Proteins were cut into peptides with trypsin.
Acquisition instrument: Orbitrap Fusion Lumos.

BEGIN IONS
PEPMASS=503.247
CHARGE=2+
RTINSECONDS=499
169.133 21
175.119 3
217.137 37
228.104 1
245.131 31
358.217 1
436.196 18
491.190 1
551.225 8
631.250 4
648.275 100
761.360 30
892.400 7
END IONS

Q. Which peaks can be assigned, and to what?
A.
m/z 175.119: y1 +R
m/z 436.196: y3 +TC(+57.02)
m/z 551.225: y4 +D
m/z 648.275: y5 +P
m/z 761.360: y6 +L
m/z 892.400: y7 +M
m/z 245.131: b2 +LM
m/z 358.217: b3 +L
m/z 631.250: y5-NH3
m/z 217.137: a2

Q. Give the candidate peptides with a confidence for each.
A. LMLPDTC(+57.02)R - 0.99

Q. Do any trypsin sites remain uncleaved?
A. There are none.

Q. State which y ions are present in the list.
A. y1, y3, y4, y5, y6 and y7.

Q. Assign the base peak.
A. m/z 648.275: y5, the last 5 residues (PDTCR), charge 1+.

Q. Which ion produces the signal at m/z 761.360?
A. mz=761.360; ion=y6; description=the last 6 residues (LPDTCR), charge 1+